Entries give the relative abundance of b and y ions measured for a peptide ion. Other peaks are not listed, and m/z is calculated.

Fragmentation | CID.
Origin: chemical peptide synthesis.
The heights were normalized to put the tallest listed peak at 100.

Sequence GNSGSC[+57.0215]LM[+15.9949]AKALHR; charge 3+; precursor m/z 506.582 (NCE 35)
  172.07/9 b2
  175.12/2 y1
  213.13/1 y3²⁺
  248.65/1 y4²⁺
  259.10/6 b3
  312.18/3 y2
  312.70/3 y5²⁺
  316.13/1 b4
  348.22/2 y6²⁺
  403.16/1 b5
  421.74/9 y7²⁺
  425.26/2 y3
  478.28/13 y8²⁺
  547.24/1 b11²⁺
  558.29/27 y9²⁺
  563.19/1 b6
  601.81/38 y10²⁺
  624.39/1 y5
  630.32/62 y11²⁺
  672.31/2 b13²⁺
  673.84/100 y12²⁺
  676.27/1 b7
  695.43/10 y6
  730.86/1 y13²⁺
  823.31/1 b8
  842.47/1 y7
  894.34/1 b9
  1022.44/1 b10
  1093.48/1 b11

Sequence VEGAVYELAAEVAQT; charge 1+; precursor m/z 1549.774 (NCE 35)
  456.25/1 b5
  547.27/1 y5
  618.31/1 y6
  619.31/1 b6
  689.35/1 y7
  748.35/3 b7
  802.43/2 y8
  861.44/6 b8
  931.47/2 y9
  932.47/18 b9
  1003.51/44 b10
  1094.54/2 y10
  1132.55/74 b11
  1193.60/1 y11
  1231.62/100 b12
  1302.66/62 b13
  1321.66/1 y13
  1430.72/62 b14
  1450.71/1 y14

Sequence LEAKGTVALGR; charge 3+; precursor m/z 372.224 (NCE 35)
  173.12/7 y3²⁺
  175.12/1 y1
  208.63/18 y4²⁺
  221.64/1 b4²⁺
  232.14/48 y2
  243.13/32 b2
  250.15/1 b5²⁺
  258.17/5 y5²⁺
  300.67/2 b6²⁺
  308.69/1 y6²⁺
  314.17/3 b3
  337.20/2 y7²⁺
  345.22/55 y3
  350.21/22 b7²⁺
  385.72/10 b8²⁺
  401.25/4 y8²⁺
  416.26/60 y4
  436.77/100 y9²⁺
  442.27/11 b4
  470.78/1 b10²⁺
  499.29/1 b5
  501.29/57 y10²⁺
  515.33/3 y5
  600.34/8 b6
  616.38/1 y6
  673.40/4 y7
  699.40/15 b7
  770.44/10 b8
  801.49/1 y8

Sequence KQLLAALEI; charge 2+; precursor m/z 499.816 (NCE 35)
  242.17/1 b4²⁺
  257.16/1 b2
  261.14/23 y2
  313.21/1 b6²⁺
  369.75/18 b7²⁺
  370.24/12 b3
  374.23/17 y3
  434.27/100 b8²⁺
  445.27/23 y4
  483.33/25 b4
  516.30/11 y5
  554.37/38 b5
  625.40/36 b6
  629.39/6 y6
  738.49/78 b7
  742.47/2 y7
  867.53/92 b8
  870.53/1 y8